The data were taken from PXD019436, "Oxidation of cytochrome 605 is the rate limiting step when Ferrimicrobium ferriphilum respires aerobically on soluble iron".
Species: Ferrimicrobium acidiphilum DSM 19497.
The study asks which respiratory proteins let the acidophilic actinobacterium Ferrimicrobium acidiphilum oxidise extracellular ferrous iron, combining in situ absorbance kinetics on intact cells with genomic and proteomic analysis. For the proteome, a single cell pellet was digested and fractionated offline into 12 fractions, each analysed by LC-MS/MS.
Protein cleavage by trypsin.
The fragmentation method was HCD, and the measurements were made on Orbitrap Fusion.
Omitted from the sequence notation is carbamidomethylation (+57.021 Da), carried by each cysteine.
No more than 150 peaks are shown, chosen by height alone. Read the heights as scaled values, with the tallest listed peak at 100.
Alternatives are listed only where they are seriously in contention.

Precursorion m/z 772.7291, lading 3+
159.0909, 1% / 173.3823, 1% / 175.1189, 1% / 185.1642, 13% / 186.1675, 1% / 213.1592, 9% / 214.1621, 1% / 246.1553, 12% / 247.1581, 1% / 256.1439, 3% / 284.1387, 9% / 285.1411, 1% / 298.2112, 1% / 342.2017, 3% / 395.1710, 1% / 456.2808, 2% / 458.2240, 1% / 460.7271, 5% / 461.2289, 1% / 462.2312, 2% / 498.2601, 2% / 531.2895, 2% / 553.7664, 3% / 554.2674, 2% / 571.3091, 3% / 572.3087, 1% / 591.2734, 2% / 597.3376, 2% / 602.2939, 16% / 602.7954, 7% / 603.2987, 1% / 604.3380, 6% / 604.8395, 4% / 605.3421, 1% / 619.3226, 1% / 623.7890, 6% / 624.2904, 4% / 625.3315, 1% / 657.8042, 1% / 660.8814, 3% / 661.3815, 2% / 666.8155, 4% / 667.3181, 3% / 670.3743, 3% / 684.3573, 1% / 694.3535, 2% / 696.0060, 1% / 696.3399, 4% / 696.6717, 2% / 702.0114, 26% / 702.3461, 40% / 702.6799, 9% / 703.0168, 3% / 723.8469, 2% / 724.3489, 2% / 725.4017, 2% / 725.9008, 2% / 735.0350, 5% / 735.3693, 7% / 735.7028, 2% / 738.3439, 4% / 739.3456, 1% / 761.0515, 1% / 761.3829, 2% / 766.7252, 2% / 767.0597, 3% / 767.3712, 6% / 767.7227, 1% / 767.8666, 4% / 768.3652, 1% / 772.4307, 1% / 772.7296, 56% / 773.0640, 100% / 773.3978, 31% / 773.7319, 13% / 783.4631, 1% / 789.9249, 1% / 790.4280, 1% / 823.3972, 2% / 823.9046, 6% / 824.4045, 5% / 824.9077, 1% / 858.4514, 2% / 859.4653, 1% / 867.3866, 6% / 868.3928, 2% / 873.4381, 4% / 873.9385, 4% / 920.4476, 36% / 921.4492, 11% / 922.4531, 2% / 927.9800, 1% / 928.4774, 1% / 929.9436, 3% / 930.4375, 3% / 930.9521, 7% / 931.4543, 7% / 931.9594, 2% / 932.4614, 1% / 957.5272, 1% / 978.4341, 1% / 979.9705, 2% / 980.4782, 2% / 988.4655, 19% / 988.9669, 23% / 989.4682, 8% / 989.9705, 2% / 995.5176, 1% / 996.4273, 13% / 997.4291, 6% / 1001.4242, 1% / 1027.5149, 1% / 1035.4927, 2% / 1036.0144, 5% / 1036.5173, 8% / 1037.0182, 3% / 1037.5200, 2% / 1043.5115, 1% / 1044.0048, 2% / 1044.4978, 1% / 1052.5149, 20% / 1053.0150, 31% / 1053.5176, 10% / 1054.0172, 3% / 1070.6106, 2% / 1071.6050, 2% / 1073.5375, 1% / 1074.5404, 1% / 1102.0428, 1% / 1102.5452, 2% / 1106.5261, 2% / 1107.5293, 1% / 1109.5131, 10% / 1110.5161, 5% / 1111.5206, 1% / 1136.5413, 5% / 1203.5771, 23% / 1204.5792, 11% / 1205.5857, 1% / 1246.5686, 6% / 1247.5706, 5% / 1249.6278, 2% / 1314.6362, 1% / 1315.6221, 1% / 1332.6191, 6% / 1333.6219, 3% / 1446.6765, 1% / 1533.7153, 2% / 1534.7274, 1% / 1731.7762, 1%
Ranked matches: {"LVKDDVLSSIHIEEFETDAR": 0.99}
Calculated monoisotopic mass: 2315.1645 Da
Precursor error: +0.4 ppm
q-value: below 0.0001
Species: Ferrimicrobium acidiphilum
Fragment ions: 175.12: y1 | 246.16: y2 | 462.23: y4 | 591.27: y5 | 738.34: y6 | 867.39: y7 | 996.43: y8 | 1109.51: y9 | 1246.57: y10 | 623.79: y10^2 | 1446.68: y12 | 723.85: y12^2 | 1533.72: y13 | 767.37: y13^2 | 823.90: y14^2 | 873.44: y15^2 | 930.95: y16^2 | 988.47: y17^2 | 1052.51: y18^2 | 702.01: y18^3 | 1102.04: y19^2 | 735.04: y19^3 | 213.16: b2 | 456.28: b4 | 571.31: b5 | 670.37: b6 | 783.46: b7 | 957.53: b9 | 1070.61: b10 | 604.34: b11^2 | 660.88: b12^2 | 725.40: b13^2 | 789.92: b14^2 | 927.98: b16^2 | 1036.01: b18^2 | 1043.51: y18-H2O^2 | 1044.00: y18-NH3^2 | 185.16: a2 | 766.73: p-H2O^3 | 767.06: p-NH3^3 | 772.73: p^3 | 458.22: internal VKDD | 186.17: a2 13C | 214.16: b2 13C | 247.16: y2 13C | 572.31: b5 13C | 604.84: b11^2 13C | 605.34: b11^2 13C2 | 624.29: y10^2 13C | 661.38: b12^2 13C | 702.35: y18^3 13C | 702.68: y18^3 13C2 | 703.02: y18^3 13C3 | 724.35: y12^2 13C | 725.90: b13^2 13C | 735.37: y19^3 13C | 735.70: y19^3 13C2 | 739.35: y6 13C | 767.87: y13^2 13C | 768.37: y13^2 13C2 | 773.06: p^3 13C | 773.40: p^3 13C2 | 773.73: p^3 13C3 | 790.43: b14^2 13C | 824.40: y14^2 13C | 824.91: y14^2 13C2 | 868.39: y7 13C | 873.94: y15^2 13C | 928.48: b16^2 13C | 931.45: y16^2 13C | 931.96: y16^2 13C2 | 932.46: y16^2 13C3 | 988.97: y17^2 13C | 989.47: y17^2 13C2 | 989.97: y17^2 13C3 | 997.43: y8 13C | 1036.52: b18^2 13C | 1037.02: b18^2 13C2 | 1037.52: b18^2 13C3 | 1044.50: y18-NH3^2 13C | 1053.02: y18^2 13C | 1053.52: y18^2 13C2 | 1054.02: y18^2 13C3 | 1071.61: b10 13C | 1102.55: y19^2 13C | 1110.52: y9 13C | 1111.52: y9 13C2 | 1247.57: y10 13C | 1534.73: y13 13C